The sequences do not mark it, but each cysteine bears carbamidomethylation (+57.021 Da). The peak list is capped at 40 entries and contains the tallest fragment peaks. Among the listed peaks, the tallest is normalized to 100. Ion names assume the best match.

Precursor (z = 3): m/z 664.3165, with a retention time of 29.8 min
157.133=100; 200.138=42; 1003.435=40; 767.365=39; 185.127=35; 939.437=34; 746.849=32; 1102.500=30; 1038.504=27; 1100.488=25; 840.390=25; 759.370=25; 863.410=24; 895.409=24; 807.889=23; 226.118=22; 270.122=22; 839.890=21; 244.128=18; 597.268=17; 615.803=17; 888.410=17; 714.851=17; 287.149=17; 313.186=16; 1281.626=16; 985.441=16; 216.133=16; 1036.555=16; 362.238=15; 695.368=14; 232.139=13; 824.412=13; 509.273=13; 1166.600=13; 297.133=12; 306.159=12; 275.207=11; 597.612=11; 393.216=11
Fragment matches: 157.133 a(2), 185.127 b(2), 216.133 int SK, 244.128 int DK, 275.207 y(2), 313.186 b(3), 362.238 y(3), 509.273 y(4), 615.803 y(10)++, 695.368 y(6)-CH4SO, 714.851 y(12)-CH4SO++, 746.849 y(12)++, 759.370 y(6), 807.889 y(13)-CH4SO++, 824.412 y(7)-CH4SO, 839.890 y(13)++, 840.390 y(13)++ isotope, 888.410 y(7), 895.409 y(14)-NH3++, 939.437 y(8)-CH4SO, 1003.435 y(8), 1038.504 y(9)-CH4SO, 1102.500 y(9), 1166.600 y(10)-CH4SO, 1281.626 y(11)-CH4SO
Leading candidate: ALQWFDKVDESYM(ox)SKK 90%
Calculated monoisotopic mass: 1989.9506 Da
Error: -11.5 ppm
Intensity explained: 67%
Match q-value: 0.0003
Species: Flavobacterium johnsoniae
Measured neutral mass: 1989.928 Da
Order not shown by the fragments: A1-L2, F5-D6, S11-Y12

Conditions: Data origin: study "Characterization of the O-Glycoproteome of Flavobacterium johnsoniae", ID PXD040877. The sample was obtained from Flavobacterium johnsoniae UW101. The sample: strain: UW101; material: soluble fraction; extract: SDS-PAGE gel bands, trypsin digest. The digesting enzyme was trypsin. Spectrometer: Orbitrap Fusion Lumos.